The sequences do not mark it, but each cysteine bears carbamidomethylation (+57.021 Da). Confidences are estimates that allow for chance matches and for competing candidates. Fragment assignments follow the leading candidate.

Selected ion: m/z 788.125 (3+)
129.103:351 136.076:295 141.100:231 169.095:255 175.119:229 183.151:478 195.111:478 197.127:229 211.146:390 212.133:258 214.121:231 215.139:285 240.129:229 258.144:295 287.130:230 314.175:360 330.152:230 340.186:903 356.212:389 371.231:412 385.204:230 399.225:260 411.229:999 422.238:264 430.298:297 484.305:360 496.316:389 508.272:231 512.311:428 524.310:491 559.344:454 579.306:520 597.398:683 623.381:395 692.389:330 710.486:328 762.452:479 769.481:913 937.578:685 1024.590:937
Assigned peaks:
1024.59: y10
769.48: y7
340.19: internal PIE
937.58: y9
597.40: b5
524.31: internal PIEAL
559.34: y5
371.23: b3
484.31: b4
129.10: y1-H2O
710.49: b6
430.30: y4
Match: IKEILITAGGENVSPAPIEALVK
Confidence: 90%
Alternatives: -
Backbone bonds with an ion: 9 of 22 | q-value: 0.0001 | From protein: Long-chain-fatty-acid--CoA ligase ACSBG2 (ACSBG2, G1SYQ7) | Protein's organism: Oryctolagus cuniculus | Precursor neutral mass: 2361.353 Da

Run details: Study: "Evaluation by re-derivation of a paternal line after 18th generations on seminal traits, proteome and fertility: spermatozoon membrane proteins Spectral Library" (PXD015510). Sample source (organism): Oryctolagus cuniculus cuniculus. Pooled sperm membrane protein extracts resolved by 1D SDS-PAGE, 5 gel slices in-gel trypsin digested; nanoLC C18 30-min gradient on TripleTOF 5600, data-dependent acquisition for SWATH spectral library. The sample: strain: paternal line R; material: spermatozoa. Protein digestion was performed with trypsin. Tandem mass spectra were obtained on TripleTOF 5600.